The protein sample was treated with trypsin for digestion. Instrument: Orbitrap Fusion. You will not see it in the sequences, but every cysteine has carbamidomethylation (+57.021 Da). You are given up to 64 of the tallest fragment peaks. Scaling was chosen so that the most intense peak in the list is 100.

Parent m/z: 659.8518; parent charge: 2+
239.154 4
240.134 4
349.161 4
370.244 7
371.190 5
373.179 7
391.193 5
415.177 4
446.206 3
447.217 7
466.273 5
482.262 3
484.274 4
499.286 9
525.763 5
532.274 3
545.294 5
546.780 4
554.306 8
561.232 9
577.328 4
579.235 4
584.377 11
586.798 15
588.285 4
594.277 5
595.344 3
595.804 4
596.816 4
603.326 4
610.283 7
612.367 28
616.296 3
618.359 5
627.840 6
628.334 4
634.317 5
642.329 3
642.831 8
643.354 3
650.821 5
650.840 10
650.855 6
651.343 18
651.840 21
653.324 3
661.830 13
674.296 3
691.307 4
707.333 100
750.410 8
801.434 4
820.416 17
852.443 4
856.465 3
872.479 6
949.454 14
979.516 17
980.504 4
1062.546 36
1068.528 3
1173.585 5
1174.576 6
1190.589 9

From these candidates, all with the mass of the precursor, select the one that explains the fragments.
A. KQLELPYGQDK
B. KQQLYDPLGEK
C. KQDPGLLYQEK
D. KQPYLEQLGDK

(A)
Ion types: b and y; matched: 13 for A, 4 for B, 4 for C and 4 for D.

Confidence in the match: 0.99
Matched peaks: b2-H2O 239.15, b2-NH3 240.13, b3 370.24, internal QLE 371.19, y4 447.22, b4-NH3 482.26, internal QLEL 484.27, b4 499.29, internal PYGQD 561.23, a5 584.38, b10^2 586.80, b5-NH3 595.34, y10^2 595.80, y5 610.28, b5 612.37, parent-H2O^2 650.86, parent-NH3^2 651.34, parent-NH3^2 13C 651.84, y6 707.33, y7 820.42, b7 872.48, y8 949.45, y9 1062.55, y10-NH3 1173.59, y10 1190.59